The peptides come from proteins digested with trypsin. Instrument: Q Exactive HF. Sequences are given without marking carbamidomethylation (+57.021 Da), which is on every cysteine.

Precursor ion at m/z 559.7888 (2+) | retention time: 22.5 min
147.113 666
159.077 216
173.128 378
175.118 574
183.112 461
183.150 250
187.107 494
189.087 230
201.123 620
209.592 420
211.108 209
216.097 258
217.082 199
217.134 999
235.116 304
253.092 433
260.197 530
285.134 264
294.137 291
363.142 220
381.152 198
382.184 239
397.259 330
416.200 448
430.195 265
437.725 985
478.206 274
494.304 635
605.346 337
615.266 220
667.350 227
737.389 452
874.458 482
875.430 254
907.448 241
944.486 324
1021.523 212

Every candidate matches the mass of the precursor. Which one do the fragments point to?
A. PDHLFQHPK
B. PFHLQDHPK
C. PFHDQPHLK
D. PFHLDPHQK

Best fit: C
Matching b and y ions: 3 for A, 7 for B, 10 for C and 6 for D.

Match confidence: 99%
Annotated peaks: y(1) 147.113; y(2) 260.197; y(3) 397.259; y(4) 494.304; y(6) 737.389; y(7) 874.458; y(7)^2 437.725; y(8) 1021.523; b(3) 382.184; b(7)^2 430.195; y(5)-17 605.346; a(2) 217.134; int(PH) 235.116; int(HD) 253.092; int(FH) 285.134; int(HDQ) 381.152; int(HDQP) 478.206